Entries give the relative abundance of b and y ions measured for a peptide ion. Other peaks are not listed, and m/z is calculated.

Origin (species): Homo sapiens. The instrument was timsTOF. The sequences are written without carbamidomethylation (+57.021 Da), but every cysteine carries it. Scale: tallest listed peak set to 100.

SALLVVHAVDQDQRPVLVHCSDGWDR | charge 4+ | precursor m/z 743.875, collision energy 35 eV
272.160=57 b3
385.245=56 b4
448.172=63 y7++
484.313=55 b5
533.247=83 y4
583.381=70 b6
720.440=45 b7
735.306=49 y6
791.477=52 b8
862.918=39 y14++
895.336=59 y7
921.515=58 b17++
971.049=75 b18++
1005.573=22 b10
1032.395=100 y8
1041.974=68 y17++
1091.508=63 y18++
1127.027=67 y19++
1440.669=37 y12

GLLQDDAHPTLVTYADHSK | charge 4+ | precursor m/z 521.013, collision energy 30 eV
234.145=100 y2
371.204=70 y3
474.233=61 b9++
486.231=43 y4
517.269=75 y9++
557.268=87 y5
616.320=83 y11++
642.309=42 b6
720.331=10 y6
821.379=31 y7
835.394=98 y15++
850.405=24 b8
920.447=16 y8
1033.531=56 y9
1134.579=54 y10

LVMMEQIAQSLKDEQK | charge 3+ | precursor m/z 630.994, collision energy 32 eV
213.160=73 b2
344.200=100 b3
519.241=55 y4
523.777=92 y9++
580.320=87 y10++
644.349=64 y11++
647.336=51 y5
708.870=95 y12++
744.383=19 b13++
760.420=8 y6
774.390=71 y13++
839.911=53 y14++
847.452=42 y7
889.445=92 y15++
975.511=53 y8
1046.548=33 y9

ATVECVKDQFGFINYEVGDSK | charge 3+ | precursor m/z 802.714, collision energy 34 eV
349.172=60 y3
401.203=36 b4
406.193=12 y4
456.209=71 y8++
505.262=57 y5
512.751=69 y9++
516.245=46 b9++
561.234=67 b5
586.285=36 y10++
589.779=53 b10++
614.796=61 y11++
618.290=49 b11++
634.304=42 y6
660.302=34 b6
688.330=28 y12++
691.824=45 b12++
748.366=51 b13++
752.359=27 y13++
788.397=47 b7
797.368=63 y7
805.388=38 b14++
873.920=53 y15++
886.919=100 b15++
903.424=6 b8
911.411=64 y8
923.455=44 y16++
951.441=45 b16++
1003.470=91 y17++
1024.495=50 y9
1031.483=6 b9
1067.991=58 y18++
1117.525=55 y19++
1171.563=21 y10
1178.551=50 b10
1228.584=62 y11
1235.573=20 b11
1375.653=21 y12
1382.641=34 b12